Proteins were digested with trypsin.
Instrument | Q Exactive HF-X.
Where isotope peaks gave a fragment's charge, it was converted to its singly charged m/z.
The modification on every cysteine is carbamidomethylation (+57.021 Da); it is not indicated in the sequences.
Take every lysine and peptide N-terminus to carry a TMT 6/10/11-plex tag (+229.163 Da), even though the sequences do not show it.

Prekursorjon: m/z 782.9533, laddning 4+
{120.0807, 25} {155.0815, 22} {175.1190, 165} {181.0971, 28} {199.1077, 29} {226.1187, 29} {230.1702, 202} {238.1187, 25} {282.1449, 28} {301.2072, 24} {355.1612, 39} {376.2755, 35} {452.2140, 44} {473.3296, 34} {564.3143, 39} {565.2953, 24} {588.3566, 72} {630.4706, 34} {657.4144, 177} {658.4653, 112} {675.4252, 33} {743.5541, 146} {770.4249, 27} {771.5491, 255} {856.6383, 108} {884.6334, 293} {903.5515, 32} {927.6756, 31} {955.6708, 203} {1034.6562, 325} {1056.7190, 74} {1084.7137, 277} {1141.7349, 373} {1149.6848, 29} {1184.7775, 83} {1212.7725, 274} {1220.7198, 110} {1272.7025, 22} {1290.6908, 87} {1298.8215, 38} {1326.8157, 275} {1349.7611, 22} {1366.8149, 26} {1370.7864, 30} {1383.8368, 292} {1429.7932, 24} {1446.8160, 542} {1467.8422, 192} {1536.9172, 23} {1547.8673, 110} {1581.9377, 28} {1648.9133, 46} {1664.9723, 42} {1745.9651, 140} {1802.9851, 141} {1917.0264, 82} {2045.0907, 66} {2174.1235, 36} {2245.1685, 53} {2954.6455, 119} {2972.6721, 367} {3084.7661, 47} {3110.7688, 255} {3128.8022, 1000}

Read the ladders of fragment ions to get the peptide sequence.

The precursor at m/z 782.9533, charge 4+, has a neutral mass of 3127.784 Da.

y series from the C-terminal end, starting value H2O + H+ (19.018):
y1 175.1190: +156.1012 = R
y ion 564.3143: +389.1953 = a gap of unknown composition
y ion 1034.6562: +470.3419 = a gap consistent with K(+229.16) + L/I
y ion 1149.6848: +115.0286 = D
y ion 1220.7198: +71.0350 = A
y ion 1349.7611: +129.0413 = E
y ion 1446.8160: +97.0549 = P
y ion 1547.8673: +101.0513 = T
y ion 1648.9133: +101.0460 = T
y ion 1745.9651: +97.0518 = P
y ion 1802.9851: +57.0200 = G
y ion 1917.0264: +114.0413 = N
y ion 2045.0907: +128.0643 = a gap consistent with Q, or A + G
y ion 2174.1235: +129.0328 = E
y ion 2245.1685: +71.0450 = A
Last y -> MH+ (whole peptide): 883.62 = a gap of unknown composition

Series: b; read from: N-terminus; start: a proton (1.007):
b1 301.2072: +300.1999 = A with the terminal +229.16
b2 658.4653: +357.2581 = K(+229.16)
b3 771.5491: +113.0838 = L/I
b4 884.6334: +113.0843 = L/I
b5 955.6708: +71.0374 = A
b6 1084.7137: +129.0429 = E
b7 1141.7349: +57.0212 = G
b8 1212.7725: +71.0376 = A
b9 1326.8157: +114.0432 = N
b10 1383.8368: +57.0211 = G
b12 1581.9377: +198.1009 = a gap consistent with P + T

That gives AKLLAEGANGPTTPEAD[470.3419][389.1953]R; these steps do not settle the rest. Each L may be isoleucine.

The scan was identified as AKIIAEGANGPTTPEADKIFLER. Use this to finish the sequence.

K[+229.1629]I weighs 470.342, for the gap of 470.3419.
FLE weighs 389.195, for the gap of 389.1953.
Total: 3127.785 Da calculated, 3127.784 Da from the precursor.

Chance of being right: 99%
Fragment annotation:
- 175.1190: y(1)
- 564.3143: y(4)
- 1034.6562: y(6)
- 1149.6848: y(7)
- 1220.7198: y(8)
- 1349.7611: y(9)
- 1446.8160: y(10)
- 1547.8673: y(11)
- 1648.9133: y(12)
- 1745.9651: y(13)
- 1802.9851: y(14)
- 1917.0264: y(15)
- 2045.0907: y(17)
- 2174.1235: y(18)
- 2245.1685: y(19)
- 301.2072: b(1)
- 658.4653: b(2)
- 771.5491: b(3)
- 884.6334: b(4)
- 955.6708: b(5)
- 1084.7137: b(6)
- 1141.7349: b(7)
- 1212.7725: b(8)
- 1326.8157: b(9)
- 1383.8368: b(10)
- 1581.9377: b(12)
- 1429.7932: y(10)-NH3
- 1366.8149: b(10)-NH3
- 1664.9723: b(13)-H2O
- 630.4706: a(2)
- 743.5541: a(3)
- 856.6383: a(4)
- 927.6756: a(5)
- 1056.7190: a(6)
- 1184.7775: a(8)
- 1298.8215: a(9)
- 3128.8022: precursor
- 155.0815: int. GP
- 181.0971: int. PT-H2O
- 199.1077: int. PT
- 657.4144: int. ADKI
- 770.4249: int. PEADK
- 120.0807: F immonium
- 230.1702: cleaved tag